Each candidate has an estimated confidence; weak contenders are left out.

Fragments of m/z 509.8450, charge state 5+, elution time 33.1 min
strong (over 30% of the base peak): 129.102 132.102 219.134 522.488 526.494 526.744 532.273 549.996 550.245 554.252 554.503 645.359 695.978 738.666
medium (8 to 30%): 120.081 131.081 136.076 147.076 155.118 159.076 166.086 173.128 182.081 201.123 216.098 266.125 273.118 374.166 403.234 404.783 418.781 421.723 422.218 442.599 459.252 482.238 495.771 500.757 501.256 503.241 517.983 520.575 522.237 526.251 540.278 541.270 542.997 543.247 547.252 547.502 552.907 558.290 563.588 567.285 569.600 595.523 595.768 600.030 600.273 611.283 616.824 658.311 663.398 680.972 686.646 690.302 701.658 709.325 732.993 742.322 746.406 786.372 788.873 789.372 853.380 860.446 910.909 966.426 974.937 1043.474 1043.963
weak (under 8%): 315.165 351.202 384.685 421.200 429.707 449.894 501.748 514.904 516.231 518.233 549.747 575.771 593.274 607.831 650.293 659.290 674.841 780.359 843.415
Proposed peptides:
1. KADKDYHFKVDNDENEHQLSL: 0.99
Modifications: none; Monoisotopic mass: 2544.1881 Da; Precursor error: +0.2 ppm; Species: Homo sapiens; Stretches of unproven order: K1-D3, Y6-H7, N12-D13, E14-E16
Peak identities: 120.081 = Imm-F | 132.102 = y1+ | 136.076 = Imm-Y | 201.123 = y2-H2O+ | 219.134 = y2+ | 315.165 = b3+ | 421.200 = b7-NH3++ | 429.707 = b7++ | 449.894 = b11+++ | 503.241 = b8++ | 526.251 = b13+++ | 540.278 = b5-H2O+ | 558.290 = b5+ | 567.285 = b9++ | 616.824 = b10++ | 650.293 = b16+++ | 695.978 = b17+++ | 701.658 = y17+++ | 738.666 = b18+++ | 780.359 = b13-NH3++ | 788.873 = b13++ | 789.372 = b13++ isotope | 966.426 = b16-NH3++ | 974.937 = b16++ | 1043.474 = b17++

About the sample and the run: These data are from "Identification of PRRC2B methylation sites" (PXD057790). The sample was taken from Homo sapiens. Sample conditions: strain: HEK 293T; extract: chymotrypsin digest. Enzyme: chymotrypsin. Acquisition: HCD on Q Exactive.